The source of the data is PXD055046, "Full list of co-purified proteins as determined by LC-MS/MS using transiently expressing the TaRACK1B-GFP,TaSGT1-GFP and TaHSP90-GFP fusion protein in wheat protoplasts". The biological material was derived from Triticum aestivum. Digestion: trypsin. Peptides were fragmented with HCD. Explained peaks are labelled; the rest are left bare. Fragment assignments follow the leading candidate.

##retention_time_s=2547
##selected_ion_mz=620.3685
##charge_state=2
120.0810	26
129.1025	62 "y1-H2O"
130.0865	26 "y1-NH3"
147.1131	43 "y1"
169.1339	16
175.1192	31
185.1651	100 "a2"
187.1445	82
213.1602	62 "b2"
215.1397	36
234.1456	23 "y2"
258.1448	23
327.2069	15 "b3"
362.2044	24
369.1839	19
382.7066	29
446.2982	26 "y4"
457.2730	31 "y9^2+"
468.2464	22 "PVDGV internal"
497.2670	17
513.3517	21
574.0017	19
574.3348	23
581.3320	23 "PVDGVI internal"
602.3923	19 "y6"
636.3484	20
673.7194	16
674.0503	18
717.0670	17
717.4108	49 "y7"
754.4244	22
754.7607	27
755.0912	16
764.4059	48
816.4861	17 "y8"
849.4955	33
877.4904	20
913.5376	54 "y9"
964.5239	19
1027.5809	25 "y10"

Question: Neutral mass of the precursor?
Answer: With 1.00728 as the proton mass, (m/z − 1.00728) × 2 = 1238.722 Da.

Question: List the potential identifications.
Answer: IVNPVDGVIVSK 99%

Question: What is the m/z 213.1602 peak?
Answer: The m/z 213.1602 peak is b2, meaning the first 2 residues (IV), charge 1+.

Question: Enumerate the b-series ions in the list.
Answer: b2 and b3.

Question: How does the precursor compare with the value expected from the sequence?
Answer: Referenced to the computed m/z of 620.3690, the error is -0.8 ppm.